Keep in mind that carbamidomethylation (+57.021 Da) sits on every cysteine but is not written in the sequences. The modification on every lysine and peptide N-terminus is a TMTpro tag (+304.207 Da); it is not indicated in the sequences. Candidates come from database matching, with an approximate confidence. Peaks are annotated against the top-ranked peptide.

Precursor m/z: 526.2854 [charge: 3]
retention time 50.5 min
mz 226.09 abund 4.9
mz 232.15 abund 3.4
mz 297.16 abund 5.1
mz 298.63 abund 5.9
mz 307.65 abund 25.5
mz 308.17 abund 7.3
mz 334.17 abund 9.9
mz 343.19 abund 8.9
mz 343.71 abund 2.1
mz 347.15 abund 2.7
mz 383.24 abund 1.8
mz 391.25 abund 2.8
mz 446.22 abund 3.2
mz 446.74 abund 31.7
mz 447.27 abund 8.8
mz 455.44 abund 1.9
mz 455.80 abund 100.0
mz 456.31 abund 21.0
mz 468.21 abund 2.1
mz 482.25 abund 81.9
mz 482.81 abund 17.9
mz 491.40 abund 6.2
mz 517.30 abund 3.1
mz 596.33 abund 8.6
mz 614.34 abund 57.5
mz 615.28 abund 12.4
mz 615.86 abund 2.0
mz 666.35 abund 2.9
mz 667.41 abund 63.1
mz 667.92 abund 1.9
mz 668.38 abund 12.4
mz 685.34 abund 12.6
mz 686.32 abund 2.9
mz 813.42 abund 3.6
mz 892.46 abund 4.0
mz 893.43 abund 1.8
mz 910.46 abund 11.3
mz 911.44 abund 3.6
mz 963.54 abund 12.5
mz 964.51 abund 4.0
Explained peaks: 232.15 is y2+ +GR; 347.15 is y3+ +D; 446.22 is y4+ +V; 517.30 is y5+ +A; 614.34 is y6+ +P; 307.65 is y6++; 685.34 is y7+ +A; 343.19 is y7++; 813.42 is y8+ +Q; 910.46 is y9+ +P; 455.80 is y9++; 491.40 is y10++ +A; 468.21 is b1+ +Y; 596.33 is b2+ +Q; 667.41 is b3+ +A; 892.46 is b5+ +PQ; 963.54 is b6+ +A; 482.25 is b6++; 334.17 is y7-H2O++ or b3++; 446.74 is b5++ or y9-H2O++; 615.28 is y6+ isotope; 686.32 is y7+ isotope; 893.43 is b5+ isotope; 911.44 is y9+ isotope
Candidates, best first:
1. YQAPQAPAVDGR | confident, 99%
Theoretical neutral mass: 1575.8330 Da; Precursor mass error: +0.9 ppm; Share of listed intensity explained: 82%; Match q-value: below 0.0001; Organism: Streptomyces formicae; Observed mass: 1575.834 Da; Order not shown by the fragments: G11-R12

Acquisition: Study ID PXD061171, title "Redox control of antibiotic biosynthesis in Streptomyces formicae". Species of origin: Streptomyces formicae. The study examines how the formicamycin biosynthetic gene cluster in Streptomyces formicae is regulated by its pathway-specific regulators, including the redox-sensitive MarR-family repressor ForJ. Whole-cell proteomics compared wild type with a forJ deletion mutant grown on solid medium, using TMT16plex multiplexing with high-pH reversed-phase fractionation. Sample details: material: whole-cell biomass; medium: SFM agar; time: 5 days growth. The protease used was trypsin. Acquired on Orbitrap Eclipse with CID. Fragment m/z values are accurate only to about 0.5.